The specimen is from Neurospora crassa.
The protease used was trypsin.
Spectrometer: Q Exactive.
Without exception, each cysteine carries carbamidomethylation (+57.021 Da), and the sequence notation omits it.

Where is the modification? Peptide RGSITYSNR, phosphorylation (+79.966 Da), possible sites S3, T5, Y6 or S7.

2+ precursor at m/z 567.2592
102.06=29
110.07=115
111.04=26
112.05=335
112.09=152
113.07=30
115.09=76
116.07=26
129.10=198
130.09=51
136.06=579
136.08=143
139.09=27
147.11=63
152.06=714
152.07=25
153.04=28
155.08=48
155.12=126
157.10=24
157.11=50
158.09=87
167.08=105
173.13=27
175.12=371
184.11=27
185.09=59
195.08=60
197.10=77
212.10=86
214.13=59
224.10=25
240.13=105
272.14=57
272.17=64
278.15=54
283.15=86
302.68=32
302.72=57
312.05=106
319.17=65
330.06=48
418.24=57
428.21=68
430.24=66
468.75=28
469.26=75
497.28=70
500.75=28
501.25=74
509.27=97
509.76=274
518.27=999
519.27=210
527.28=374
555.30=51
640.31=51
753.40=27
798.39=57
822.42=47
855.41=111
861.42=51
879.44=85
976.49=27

S3 fits y5 at 640.31 and y6 at 753.40; the alternative, T5, fails to. y5 at 640.31 and y6 at 753.40 can be matched with the modification on S3, but not with it on Y6. It is S3, and not S7, that fits y5 at 640.31 and y6 at 753.40. With the modification at S3, the peptide reads RGS(+79.97)ITYSNR.

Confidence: very likely
Explained peaks: 175.12: y1; 640.31: y5; 753.40: y6; 214.13: b2; 157.11: y1-H2O; 158.09: y1-NH3; 272.14: y2-NH3; 822.42: y7-H3PO4; 879.44: y8-H3PO4; 197.10: b2-NH3; 283.15: b3-H3PO4; 497.28: b5-H3PO4; 861.42: b8-H3PO4; 518.27: p-H3PO4++; 112.09: imm(R-NH3); 136.08: imm(Y)